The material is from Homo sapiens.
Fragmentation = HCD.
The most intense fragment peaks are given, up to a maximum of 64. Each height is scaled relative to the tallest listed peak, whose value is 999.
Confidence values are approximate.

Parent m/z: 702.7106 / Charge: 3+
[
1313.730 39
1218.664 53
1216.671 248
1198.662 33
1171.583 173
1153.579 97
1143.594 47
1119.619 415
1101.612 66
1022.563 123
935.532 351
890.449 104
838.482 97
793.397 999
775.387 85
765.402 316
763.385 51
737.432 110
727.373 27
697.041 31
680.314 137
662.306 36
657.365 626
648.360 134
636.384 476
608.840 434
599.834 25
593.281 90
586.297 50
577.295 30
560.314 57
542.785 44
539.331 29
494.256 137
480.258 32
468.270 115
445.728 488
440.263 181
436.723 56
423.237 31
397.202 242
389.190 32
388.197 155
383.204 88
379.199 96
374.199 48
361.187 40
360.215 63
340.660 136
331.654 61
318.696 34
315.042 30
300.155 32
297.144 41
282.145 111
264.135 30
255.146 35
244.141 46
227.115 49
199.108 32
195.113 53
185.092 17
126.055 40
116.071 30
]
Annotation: 793.397 b7+, 657.365 y13++, 445.728 b8++, 636.384 y6+, 608.840 y12++, 1119.619 y11+, 935.532 y9+, 765.402 a7+, 1216.671 y12+, 397.202 b7++, 440.263 y4+, 1171.583 b11+, 388.197 b7-H2O++, 494.256 b9++, 680.314 b6+, 340.660 b6++, 648.360 y13-H2O++, 1022.563 y10+, 468.270 y9++, 282.145 internal-PPS, 737.432 y7+, 890.449 b8+, 1153.579 b11-H2O+, 838.482 y8+, 379.199 internal-PPPS, 593.281 b5+, 775.387 b7-H2O+, 1101.612 y11-H2O+, 360.215 y7-H2O++, 331.654 b6-H2O++, 560.314 y11++, 436.723 b8-H2O++, 195.113 internal-PP, 586.297 b11++, 227.115 b2-NH3+, 1143.594 a11+, 244.141 b2+, 542.785 b10++, 297.144 b5++, 1313.730 y13+, 662.306 b6-H2O+, 255.146 y2-NH3+, 318.696 y6++, 1198.662 y12-H2O+, 199.108 internal-PT, 300.155 internal-PTT, 697.041 precursor-NH3+++, 423.237 y4-NH3+, 577.295 b11-H2O++, 264.135 internal-PPS-H2O, 539.331 y5+, 599.834 y12-H2O++, 185.092 internal-PS
Possible sequences:
* SRPHDSLPPPSPTTPVPAPR (firm)
Modifications: none | Molecular formula: C93H148N28O28 | Precursor error: +3.9 ppm | Intensity explained: 94% | Source protein: Docking protein 2 (DOK2, O60496) | Location: 272-291 | Observed mass: 2105.110 Da